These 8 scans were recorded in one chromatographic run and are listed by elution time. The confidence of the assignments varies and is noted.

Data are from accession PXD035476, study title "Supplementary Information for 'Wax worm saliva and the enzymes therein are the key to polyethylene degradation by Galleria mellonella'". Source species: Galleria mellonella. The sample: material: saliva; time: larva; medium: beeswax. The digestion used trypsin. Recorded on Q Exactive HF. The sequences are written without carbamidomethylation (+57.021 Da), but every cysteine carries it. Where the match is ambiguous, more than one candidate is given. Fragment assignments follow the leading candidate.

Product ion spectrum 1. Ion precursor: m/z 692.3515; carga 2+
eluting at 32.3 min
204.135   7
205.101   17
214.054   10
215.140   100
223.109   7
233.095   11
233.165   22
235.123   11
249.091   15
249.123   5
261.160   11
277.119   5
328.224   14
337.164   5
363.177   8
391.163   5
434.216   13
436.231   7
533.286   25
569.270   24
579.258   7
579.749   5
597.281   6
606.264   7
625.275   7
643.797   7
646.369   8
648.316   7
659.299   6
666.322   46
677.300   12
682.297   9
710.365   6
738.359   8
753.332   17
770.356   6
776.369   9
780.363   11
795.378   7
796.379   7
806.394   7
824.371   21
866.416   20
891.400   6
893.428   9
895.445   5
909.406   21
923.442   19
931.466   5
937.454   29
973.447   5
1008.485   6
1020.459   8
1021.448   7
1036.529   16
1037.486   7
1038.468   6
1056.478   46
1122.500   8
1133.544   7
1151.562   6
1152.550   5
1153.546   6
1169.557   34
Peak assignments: y6 (569.27), y7 +P (666.32), y8 +N (780.36), y9 +E (909.41), y10 +F (1056.48), y11 +I (1169.56), b2 +TI (215.14), b3 +I (328.22), y7-H2O (648.32), y9-H2O (891.40), y10-H2O (1038.47), internal HGAA (337.16), internal PHGA (363.18), internal FEN (391.16), internal PHGAA (434.22), internal PHGAAV (533.29)
Putative peptide: TIIFENPHGAAVD (0.99)
Modifications: none | Bond coverage: 6 of 12 | Source protein: Apolipophorin isoform X1 (LOC113521068, A0A6J1X726)

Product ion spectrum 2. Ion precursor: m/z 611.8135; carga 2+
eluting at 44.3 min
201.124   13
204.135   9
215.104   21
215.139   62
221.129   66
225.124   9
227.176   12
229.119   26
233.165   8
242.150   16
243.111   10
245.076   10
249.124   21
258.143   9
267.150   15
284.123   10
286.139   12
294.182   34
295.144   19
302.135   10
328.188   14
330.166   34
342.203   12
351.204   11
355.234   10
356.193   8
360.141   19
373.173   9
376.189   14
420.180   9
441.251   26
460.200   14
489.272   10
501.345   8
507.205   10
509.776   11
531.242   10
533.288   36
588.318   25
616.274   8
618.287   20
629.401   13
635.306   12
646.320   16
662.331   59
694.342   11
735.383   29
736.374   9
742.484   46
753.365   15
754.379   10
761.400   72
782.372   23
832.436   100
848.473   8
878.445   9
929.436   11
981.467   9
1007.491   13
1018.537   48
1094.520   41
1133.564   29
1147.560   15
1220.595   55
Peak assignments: y2 +FK (294.18), y3 +F (441.25), y4 +F (588.32), y5 +F (735.38), y6 +E[Methyl] (878.45), y7 +E (1007.49), y8 +S (1094.52), b5 (635.31), b6 +F (782.37), b7 +F (929.44), a6 (754.38)
Putative peptide: KSEE[Methyl]FFFFK (0.85)
Modifications: methylation on E4 | Bond coverage: 7 of 8 | Source protein: Arylphorin (LOC113516268, Q24995)

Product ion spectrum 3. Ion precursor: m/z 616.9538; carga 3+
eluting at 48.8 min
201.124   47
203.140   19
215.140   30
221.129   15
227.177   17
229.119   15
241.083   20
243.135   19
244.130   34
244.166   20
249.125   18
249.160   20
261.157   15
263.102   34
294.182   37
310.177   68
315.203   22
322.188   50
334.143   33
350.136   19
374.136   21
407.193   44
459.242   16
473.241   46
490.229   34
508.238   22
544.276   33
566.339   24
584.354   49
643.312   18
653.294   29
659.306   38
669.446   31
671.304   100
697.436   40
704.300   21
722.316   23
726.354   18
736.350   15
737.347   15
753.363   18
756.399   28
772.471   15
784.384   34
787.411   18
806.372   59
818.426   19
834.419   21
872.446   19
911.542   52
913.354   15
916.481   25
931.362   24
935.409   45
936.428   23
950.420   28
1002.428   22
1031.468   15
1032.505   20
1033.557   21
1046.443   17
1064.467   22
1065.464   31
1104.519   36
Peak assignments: y2 +YK (310.18), y3 +Y (473.24), y4 +A (544.28), y5 +D (659.31), y6 +F (806.37), y7 +E (935.41), y8 +E (1064.47), b2 +KD (244.13), b3 +Y (407.19), b4 +T (508.24), b5 +Y (671.30), b6 +I (784.38), y8-H2O (1046.44), b4-H2O (490.23), b5-H2O (653.29), a5 (643.31), internal FDA (334.14), internal DAY (350.14), y8 isotope (1065.46)
Putative peptide: KDYTYIEEFDAYYK as its M+1 isotope (0.99)
Modifications: none | Bond coverage: 11 of 13 | Source protein: Uncharacterized protein LOC113523245 isoform X1 (LOC113523245, A0A6J1X9H4)

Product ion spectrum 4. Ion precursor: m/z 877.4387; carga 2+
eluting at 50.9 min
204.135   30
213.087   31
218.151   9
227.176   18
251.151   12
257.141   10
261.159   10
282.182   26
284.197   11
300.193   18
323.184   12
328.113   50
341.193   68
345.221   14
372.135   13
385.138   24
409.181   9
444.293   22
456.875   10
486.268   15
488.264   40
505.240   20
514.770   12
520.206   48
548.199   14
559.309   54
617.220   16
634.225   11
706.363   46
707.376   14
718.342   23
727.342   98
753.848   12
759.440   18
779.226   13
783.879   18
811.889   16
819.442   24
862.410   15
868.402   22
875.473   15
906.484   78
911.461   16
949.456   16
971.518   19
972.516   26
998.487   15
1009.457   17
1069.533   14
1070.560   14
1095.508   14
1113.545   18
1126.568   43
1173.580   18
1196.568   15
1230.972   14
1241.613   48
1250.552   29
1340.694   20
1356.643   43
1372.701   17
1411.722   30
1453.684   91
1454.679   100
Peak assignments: y2 +GK (204.14), y3 +H (341.19), y4 +F (488.26), y5 +A (559.31), y6 +F (706.36), y7 +L (819.44), y8 +S (906.48), y9 +Y (1069.53), y10 +G (1126.57), y11 +D (1241.61), y12 +D (1356.64), y13 +P (1453.68), y13++ (727.34), y14++ +L (783.88), b3 +VSL (300.19), y3-H2O (323.18), y13-H2O++ (718.34), b3-H2O (282.18), internal PD (213.09), internal LF (261.16), internal PDD (328.11), internal PDDG (385.14), internal PDDGY (548.20), y13 isotope (1454.68)
Putative peptide: VSLPDDGYSLFAFHGK as its M+1 isotope (0.99)
Modifications: none | Bond coverage: 13 of 15

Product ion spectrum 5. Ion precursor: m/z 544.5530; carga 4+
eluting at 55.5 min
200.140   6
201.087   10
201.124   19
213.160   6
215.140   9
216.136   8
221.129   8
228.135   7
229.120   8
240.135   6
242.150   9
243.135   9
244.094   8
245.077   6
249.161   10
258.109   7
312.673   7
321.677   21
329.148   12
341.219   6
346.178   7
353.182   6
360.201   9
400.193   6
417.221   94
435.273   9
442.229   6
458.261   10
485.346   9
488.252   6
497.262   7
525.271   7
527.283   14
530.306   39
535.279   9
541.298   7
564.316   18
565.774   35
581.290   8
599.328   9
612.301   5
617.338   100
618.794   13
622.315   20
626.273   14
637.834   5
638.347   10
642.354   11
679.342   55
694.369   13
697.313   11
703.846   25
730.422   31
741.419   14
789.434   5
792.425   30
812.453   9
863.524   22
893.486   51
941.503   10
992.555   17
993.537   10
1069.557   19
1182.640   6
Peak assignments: y3 +NAR (360.20), y4 +G (417.22), y5 +L (530.31), y6 +S (617.34), y7 +L (730.42), y8 +Y (893.49), y9 +V (992.56), b2 +SK (216.14), b4 +EL (458.26), b6 +SP (642.35), b6++ (321.68), b7 +V (741.42), b8 +A (812.45), b9 +E (941.50), b10 +Q (1069.56), b10++ (535.28), b11 +L (1182.64), y4-NH3 (400.19), y6-H2O (599.33), b5-H2O (527.28), b6-H2O++ (312.67), internal AE (201.09), internal LS (201.12), internal LV (213.16), internal EL-CO (215.14), internal QL (242.15), internal EL (243.14), internal EQ (258.11), internal AEQ (329.15), internal QLV (341.22), internal AEQL (442.23), internal PVAEQ (525.27)
Putative peptide: SKELSPVAEQLVYLSLGNAR as its M+1 isotope (0.99)
Modifications: none | Bond coverage: 14 of 19 | Source protein: Apolipophorin isoform X1 (LOC113521068, A0A6J1X726)

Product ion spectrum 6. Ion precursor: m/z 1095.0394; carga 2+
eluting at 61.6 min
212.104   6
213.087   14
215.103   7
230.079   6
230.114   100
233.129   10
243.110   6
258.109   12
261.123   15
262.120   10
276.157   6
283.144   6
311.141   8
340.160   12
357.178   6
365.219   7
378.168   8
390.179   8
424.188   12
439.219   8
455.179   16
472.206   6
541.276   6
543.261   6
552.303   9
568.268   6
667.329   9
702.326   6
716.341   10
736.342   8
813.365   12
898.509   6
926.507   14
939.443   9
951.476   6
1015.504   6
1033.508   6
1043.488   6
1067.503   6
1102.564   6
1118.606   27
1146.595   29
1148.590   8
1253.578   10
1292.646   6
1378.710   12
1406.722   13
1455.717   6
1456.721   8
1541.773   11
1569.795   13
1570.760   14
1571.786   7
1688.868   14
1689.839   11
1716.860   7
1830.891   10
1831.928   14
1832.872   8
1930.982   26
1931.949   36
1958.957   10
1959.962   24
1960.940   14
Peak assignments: y3 +FAK (365.22), y12 (1292.65), y13 +Y (1455.72), y17 (1959.96), b3 +GN[Deamidated]G (230.08), b7-H2O (716.34), y13 isotope (1456.72)
Putative peptide: GN[Deamidated]GPIFFYTGNEGQIEVFAK (0.60)

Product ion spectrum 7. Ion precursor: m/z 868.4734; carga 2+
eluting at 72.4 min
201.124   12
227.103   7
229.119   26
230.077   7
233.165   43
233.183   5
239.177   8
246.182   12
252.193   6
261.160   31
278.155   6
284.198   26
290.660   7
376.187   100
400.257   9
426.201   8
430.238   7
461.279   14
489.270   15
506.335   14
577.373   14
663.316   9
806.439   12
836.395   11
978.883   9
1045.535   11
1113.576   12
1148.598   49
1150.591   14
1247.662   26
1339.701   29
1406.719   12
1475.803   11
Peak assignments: y2 +VK (246.18), y4 +FL (506.34), y5 +A (577.37), y7 +ND (806.44), y10 +N[Deamidated]NL (1148.60), y11 +V (1247.66), b2 +FI (261.16), b3 +D (376.19), b4 +L (489.27), a2 (233.17), a4 (461.28), internal ID-CO (201.12), internal ID (229.12), internal N[Deamidated]N (230.08)
Putative peptide: FIDLVN[Deamidated]NLNDAFLVK (0.55); or FIDLVNN[Deamidated]LNDAFLVK (0.40)
Source protein: Chitin deacetylase 8-like (LOC113513537, A0A6J1WPB0)

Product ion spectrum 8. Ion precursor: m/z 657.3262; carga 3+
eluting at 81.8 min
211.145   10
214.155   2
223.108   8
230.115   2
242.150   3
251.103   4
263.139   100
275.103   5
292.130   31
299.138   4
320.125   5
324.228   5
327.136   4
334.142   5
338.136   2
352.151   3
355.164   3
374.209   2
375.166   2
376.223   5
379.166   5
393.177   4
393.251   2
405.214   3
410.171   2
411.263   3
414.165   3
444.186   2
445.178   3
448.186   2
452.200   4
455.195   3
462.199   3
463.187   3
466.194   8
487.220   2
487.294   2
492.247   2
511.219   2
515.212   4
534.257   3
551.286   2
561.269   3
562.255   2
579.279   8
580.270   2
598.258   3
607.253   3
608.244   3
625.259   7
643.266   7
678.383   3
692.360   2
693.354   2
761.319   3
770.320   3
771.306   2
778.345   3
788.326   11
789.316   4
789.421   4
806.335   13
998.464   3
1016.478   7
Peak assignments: y2 +PF (263.14), y3 +L (376.22), b2 +YQ (292.13), b3 +T (393.18), b5 +SY (643.27), b6 +Y (806.34), b8 +PL (1016.48), b2-NH3 (275.10), b3-H2O (375.17), b4-H2O (462.20), b4-NH3 (463.19), b5-H2O (625.26), b6-H2O (788.33), b6-NH3 (789.32), b8-H2O (998.46), a6 (778.35), internal PL (211.15), internal QL-CO (214.16), internal SY-CO (223.11), internal QT (230.12), internal QL (242.15), internal SY (251.10), internal YY-CO (299.14), internal SSY-H2O (320.13), internal PLL (324.23), internal YY (327.14), internal TSY-H2O (334.14), internal SSY (338.14), internal TSY (352.15), internal YPL (374.21), internal YQL (405.21), internal PLLS (411.26), internal SYY (414.17), internal SSYQ (466.19), internal YPLL (487.29), internal SYQL (492.25), internal SYYP (511.22), internal TSYY (515.21)
Putative peptide: YQTSYYPLLSSYQLPF (0.90)
Modifications: none | Bond coverage: 7 of 15 | Source protein: Arylphorin (LOC113516268, Q24995)